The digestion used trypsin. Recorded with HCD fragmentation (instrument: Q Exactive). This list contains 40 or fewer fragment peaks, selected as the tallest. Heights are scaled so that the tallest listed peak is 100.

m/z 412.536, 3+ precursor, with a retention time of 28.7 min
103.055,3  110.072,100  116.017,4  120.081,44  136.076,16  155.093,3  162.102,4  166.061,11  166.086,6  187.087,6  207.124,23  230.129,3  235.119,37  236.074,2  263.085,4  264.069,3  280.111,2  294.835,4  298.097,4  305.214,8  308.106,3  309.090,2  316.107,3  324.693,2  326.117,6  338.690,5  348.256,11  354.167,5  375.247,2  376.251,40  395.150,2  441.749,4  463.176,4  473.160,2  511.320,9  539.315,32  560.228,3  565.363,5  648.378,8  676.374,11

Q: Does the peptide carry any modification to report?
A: Yes - a TMTpro tag on the N-terminus and carbamidomethylation on C6.

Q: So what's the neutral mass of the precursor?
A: With 1.00728 as the proton mass, (m/z − 1.00728) × 3 = 1234.586 Da.

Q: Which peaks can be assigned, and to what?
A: 110.072 = imm. H, 120.081 = imm. F, 376.251 = b1, 235.119 = int HP, 539.315 = b2, 207.124 = int HP-28, 136.076 = imm. Y, 676.374 = b3, 348.256 = a1, 511.320 = a2, 648.378 = a3, 305.214 = intact tag, 166.086 = y1, 326.117 = y2, 338.690 = b3^2, 463.176 = y3, 298.097 = int HC[Carbamidomethyl], 308.106 = y2-18, 560.228 = y4, 395.150 = int PHC[Carbamidomethyl]

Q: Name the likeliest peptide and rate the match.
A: [TMTpro]-AYHPHC[Carbamidomethyl]F
Match confidence: 99%

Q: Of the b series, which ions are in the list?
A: b1, b2 and b3.

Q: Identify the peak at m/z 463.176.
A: The m/z 463.176 peak is y3, meaning the last 3 residues (HCF), charge 1+.

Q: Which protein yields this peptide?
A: Zyxin (ZYX, Q15942), residues 462 to 468; number of other genes with the same peptide: 1.

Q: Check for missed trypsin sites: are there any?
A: Zero.